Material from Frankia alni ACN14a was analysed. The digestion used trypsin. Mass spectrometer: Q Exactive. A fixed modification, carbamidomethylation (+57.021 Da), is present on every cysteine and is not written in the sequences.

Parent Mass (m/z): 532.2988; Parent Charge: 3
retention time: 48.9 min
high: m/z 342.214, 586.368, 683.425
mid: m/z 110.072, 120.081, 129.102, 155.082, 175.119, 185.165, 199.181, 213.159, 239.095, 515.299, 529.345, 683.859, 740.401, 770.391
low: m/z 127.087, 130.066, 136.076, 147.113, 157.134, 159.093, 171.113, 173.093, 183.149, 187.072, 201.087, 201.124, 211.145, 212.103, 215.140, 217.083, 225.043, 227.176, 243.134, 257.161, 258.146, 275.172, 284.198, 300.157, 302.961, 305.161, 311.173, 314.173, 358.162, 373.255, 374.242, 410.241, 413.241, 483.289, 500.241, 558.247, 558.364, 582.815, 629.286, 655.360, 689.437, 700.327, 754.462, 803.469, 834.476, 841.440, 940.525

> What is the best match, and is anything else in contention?
LVAELEDAAPGGVVVR
Confidence in the match: 0.99

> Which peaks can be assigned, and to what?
[(683.425, "y7"), (342.214, "y7^2"), (586.368, "y6"), (175.119, "y1"), (185.165, "a2"), (529.345, "y5"), (770.391, "b7"), (213.159, "b2"), (155.082, "PG internal"), (201.087, "AE internal"), (373.255, "y3"), (754.462, "y8"), (257.161, "y2-NH3"), (413.241, "b4"), (314.173, "AEL internal"), (841.440, "b8"), (311.173, "PGGV internal"), (655.360, "b6"), (410.241, "PGGVV internal"), (215.140, "EL-CO internal"), (243.134, "EL internal"), (284.198, "b3"), (940.525, "y10"), (173.093, "AE-CO internal"), (127.087, "PG-CO internal"), (582.815, "y12-H2O^2"), (300.157, "VAE internal"), (358.162, "LED internal"), (212.103, "PGG internal"), (187.072, "DA internal"), (171.113, "VA internal")]